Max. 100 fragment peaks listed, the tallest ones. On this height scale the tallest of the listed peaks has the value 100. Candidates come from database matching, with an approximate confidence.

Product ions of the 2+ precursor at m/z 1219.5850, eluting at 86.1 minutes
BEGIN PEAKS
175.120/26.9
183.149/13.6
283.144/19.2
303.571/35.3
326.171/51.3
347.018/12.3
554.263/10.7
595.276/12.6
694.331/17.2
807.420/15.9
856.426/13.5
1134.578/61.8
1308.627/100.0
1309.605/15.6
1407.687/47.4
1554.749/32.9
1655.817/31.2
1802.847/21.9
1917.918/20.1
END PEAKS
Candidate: FYPLDFTFVC[Propionamide]PTEIVAFSDR
P(correct): 0.99
Elemental formula: C116H164N24O32S; Calculated monoisotopic mass: 2437.1664 Da; Mass error: -4.5 ppm; Share of listed intensity explained: 79%; Cleavages seen: 10 of 19; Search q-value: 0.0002; Source protein: Peroxiredoxin-2 (PRDX2, Q9BGI3); Residues: 43-62; Species: Bos taurus; Neutral mass: 2437.155 Da; Stretches of unproven order: F1-L4, P11-E13, I14-V15, A16-D19
Interpreted peaks: 175.120 y1 | 283.144 a2 | 326.171 int. PLD | 595.276 y5 | 807.420 y7 | 1134.578 y10 | 1308.627 y11 | 1407.687 y12 | 1554.749 y13 | 1655.817 y14 | 1802.847 y15 | 1917.918 y16

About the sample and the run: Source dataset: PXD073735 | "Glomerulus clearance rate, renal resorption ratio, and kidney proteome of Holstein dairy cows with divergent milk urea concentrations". Organism(s): Bos taurus. The study asks why Holstein dairy cows with high milk urea concentrations have lower renal clearance of urea, uric acid and creatinine. It compares renal clearance and the kidney cortex and medulla proteome of 9 high-milk-urea cows with 9 low-milk-urea cows kept on the same diet. The digesting enzyme was trypsin. Data acquired on Q Exactive HF.